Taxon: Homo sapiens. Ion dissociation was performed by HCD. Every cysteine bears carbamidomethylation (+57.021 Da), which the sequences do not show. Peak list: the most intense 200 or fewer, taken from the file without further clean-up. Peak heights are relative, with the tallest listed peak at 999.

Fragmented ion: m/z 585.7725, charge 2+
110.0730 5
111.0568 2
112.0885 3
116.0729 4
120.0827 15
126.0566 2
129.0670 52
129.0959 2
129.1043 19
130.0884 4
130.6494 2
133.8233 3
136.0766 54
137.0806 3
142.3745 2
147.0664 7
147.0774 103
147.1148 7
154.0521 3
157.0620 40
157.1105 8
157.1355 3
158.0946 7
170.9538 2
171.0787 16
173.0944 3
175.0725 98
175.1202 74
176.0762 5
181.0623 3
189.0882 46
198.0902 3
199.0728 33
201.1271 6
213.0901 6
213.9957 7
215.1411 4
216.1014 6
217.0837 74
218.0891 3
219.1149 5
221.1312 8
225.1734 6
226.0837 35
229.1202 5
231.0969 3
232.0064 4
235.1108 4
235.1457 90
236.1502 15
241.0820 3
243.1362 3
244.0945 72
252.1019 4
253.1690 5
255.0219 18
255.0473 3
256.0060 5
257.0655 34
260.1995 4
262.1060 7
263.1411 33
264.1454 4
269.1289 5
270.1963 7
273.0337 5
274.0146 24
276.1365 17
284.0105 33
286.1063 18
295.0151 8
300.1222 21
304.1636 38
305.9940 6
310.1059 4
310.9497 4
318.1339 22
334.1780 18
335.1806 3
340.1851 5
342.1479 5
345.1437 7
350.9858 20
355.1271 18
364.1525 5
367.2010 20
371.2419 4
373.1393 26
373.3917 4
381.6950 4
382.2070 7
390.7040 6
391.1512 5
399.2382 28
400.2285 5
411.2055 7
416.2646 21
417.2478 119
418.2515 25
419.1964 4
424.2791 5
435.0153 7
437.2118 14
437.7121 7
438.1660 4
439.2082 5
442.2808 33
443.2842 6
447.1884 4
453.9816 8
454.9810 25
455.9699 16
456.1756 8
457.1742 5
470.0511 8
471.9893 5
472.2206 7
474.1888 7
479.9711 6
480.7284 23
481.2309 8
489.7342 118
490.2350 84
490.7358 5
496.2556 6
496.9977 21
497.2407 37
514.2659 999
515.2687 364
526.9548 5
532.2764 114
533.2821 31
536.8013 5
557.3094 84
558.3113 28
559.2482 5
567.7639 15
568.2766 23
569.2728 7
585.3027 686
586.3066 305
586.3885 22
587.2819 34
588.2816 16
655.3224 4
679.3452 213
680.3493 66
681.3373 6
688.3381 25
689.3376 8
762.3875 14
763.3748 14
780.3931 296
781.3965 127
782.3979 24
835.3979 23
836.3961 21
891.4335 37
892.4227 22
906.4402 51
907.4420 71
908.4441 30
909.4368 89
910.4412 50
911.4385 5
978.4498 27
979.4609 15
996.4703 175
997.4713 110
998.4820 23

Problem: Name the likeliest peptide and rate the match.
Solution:
1) SSSETFDLER (0.99)

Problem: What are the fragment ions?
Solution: [(514.2659, "y4-H2O"), (515.2687, "y4-H2O isotope"), (780.3931, "y6"), (679.3452, "y5"), (996.4703, "y8"), (781.3965, "y6 isotope"), (417.2478, "y3"), (489.7342, "y8-H2O++"), (532.2764, "y4"), (997.4713, "y8 isotope"), (147.0774, "a2"), (175.0725, "b2"), (909.4368, "y7"), (490.2350, "y8-H2O++ isotope"), (175.1202, "y1"), (217.0837, "int. SE"), (244.0945, "b3-H2O"), (680.3493, "y5 isotope"), (910.4412, "y7 isotope"), (189.0882, "int. SE-CO"), (157.0620, "b2-H2O"), (304.1636, "y2"), (891.4335, "y7-H2O"), (199.0728, "int. SE-H2O"), (533.2821, "y4 isotope"), (399.2382, "y3-H2O"), (373.1393, "b4-H2O"), (418.2515, "y3 isotope"), (782.3979, "y6 2nd isotope"), (998.4820, "y8 2nd isotope"), (318.1339, "int. SET"), (300.1222, "int. SET-H2O"), (120.0827, "F immonium"), (762.3875, "y6-H2O"), (763.3748, "y6-NH3"), (157.1105, "y1-H2O"), (158.0946, "y1-NH3"), (474.1888, "b5-H2O"), (262.1060, "b3"), (213.0901, "int. ET-H2O"), (390.7040, "y6++"), (364.1525, "int. TFD"), (911.4385, "y7 2nd isotope"), (490.7358, "y8-H2O++ 2nd isotope"), (391.1512, "b4"), (176.0762, "b2 isotope"), (229.1202, "int. DL"), (381.6950, "y6-H2O++"), (215.1411, "int. LE-CO"), (112.0885, "R-NH3 immonium"), (243.1362, "int. LE"), (231.0969, "int. ET"), (218.0891, "int. SE isotope")]

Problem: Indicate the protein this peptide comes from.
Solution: BRCA1-A complex subunit RAP80 (UIMC1, Q96RL1), residues 451 to 460.